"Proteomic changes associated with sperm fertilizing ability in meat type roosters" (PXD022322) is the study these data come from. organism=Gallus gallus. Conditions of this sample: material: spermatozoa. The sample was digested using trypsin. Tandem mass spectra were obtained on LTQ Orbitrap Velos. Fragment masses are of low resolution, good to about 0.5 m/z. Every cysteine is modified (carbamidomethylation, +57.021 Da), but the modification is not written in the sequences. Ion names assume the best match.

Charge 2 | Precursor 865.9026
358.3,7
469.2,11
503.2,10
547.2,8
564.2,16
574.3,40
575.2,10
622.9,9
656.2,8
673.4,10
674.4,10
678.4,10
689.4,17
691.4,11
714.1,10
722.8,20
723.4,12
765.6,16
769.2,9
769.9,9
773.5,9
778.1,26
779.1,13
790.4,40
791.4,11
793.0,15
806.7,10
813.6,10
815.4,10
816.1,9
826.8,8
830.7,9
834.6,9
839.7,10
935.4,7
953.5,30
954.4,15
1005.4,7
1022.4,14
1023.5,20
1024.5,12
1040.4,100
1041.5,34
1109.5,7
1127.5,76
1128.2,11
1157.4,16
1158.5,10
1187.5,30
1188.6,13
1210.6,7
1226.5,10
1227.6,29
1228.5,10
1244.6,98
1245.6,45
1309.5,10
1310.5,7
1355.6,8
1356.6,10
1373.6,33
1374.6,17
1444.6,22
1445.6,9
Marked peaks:
503.2  y4+
574.3  y5+
689.4  y6+
790.4  y7+
953.5  y8+
1040.4  y9+
1187.5  y10+
1244.6  y11+
622.9  y11++
1373.6  y12+
1444.6  y13+
722.8  y13++
815.4  y15++
358.3  b4+
691.4  b7+
1157.4  b11+
793.0  b15++
935.4  y8-H2O+
1226.5  y11-H2O+
1227.6  y11-NH3+
1355.6  y12-H2O+
469.2  b5-H2O+
1210.6  b12-H2O+
575.2  y5+ iso1
791.4  y7+ iso1
954.4  y8+ iso1
1041.5  y9+ iso1
1158.5  b11+ iso1
1188.6  y10+ iso1
1245.6  y11+ iso1
1374.6  y12+ iso1
1445.6  y13+ iso1
Possible peptides:
1) TGQAEGFSYTDANKNK: confident
Chemical formula: C73H111N21O28
Matched intensity: 64%
Bonds covered: 12 of 15
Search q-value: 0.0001
Measured neutral mass: 1729.791 Da
Stretches of unproven order: G2-Q3, N13-N15